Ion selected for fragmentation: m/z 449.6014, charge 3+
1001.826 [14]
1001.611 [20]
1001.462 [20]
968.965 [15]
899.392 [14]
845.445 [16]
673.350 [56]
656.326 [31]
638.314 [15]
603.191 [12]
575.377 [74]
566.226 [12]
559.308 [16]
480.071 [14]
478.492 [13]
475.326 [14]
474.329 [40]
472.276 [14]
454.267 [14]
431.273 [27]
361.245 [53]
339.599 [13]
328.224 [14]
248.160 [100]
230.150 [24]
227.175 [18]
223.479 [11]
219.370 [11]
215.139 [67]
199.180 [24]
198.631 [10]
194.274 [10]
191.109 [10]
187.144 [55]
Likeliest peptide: KELTSNVTIITK
Posterior probability: 99%
Mods: none | Matched intensity: 69% | Cleavages seen: 7 of 11 | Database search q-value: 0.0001 | Source protein: TonB-dependent receptor-related protein (CT0935, Q8KDV9) | Location: 71-82 | Neutral mass: 1345.782 Da | Order taken from the database: K1-T4, T11-K12
Peak assignments:
1001.826 [14] "?"
1001.611 [20] "?"
1001.462 [20] "?"
968.965 [15] "?"
899.392 [14] "?"
845.445 [16] "?"
673.350 [56] "b6"
656.326 [31] "b6-NH3"
638.314 [15] "?"
603.191 [12] "?"
575.377 [74] "y5"
566.226 [12] "?"
559.308 [16] "b5"
480.071 [14] "?"
478.492 [13] "?"
475.326 [14] "?"
474.329 [40] "y4"
472.276 [14] "b4"
454.267 [14] "b4-H2O"
431.273 [27] "?"
361.245 [53] "y3"
339.599 [13] "?"
328.224 [14] "internal TII"
248.160 [100] "y2"
230.150 [24] "a2"
227.175 [18] "internal II"
223.479 [11] "?"
219.370 [11] "?"
215.139 [67] "internal LT"
199.180 [24] "internal II-CO"
198.631 [10] "?"
194.274 [10] "?"
191.109 [10] "?"
187.144 [55] "internal LT-CO"

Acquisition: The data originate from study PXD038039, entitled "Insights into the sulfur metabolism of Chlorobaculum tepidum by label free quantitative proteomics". In terms of species, the sample is from Chlorobaculum tepidum TLS. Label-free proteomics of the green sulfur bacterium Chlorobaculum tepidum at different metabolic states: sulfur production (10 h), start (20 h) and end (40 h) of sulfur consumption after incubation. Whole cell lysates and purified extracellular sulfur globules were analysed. Proteolytic enzyme: trypsin. The spectra were recorded with HCD fragmentation.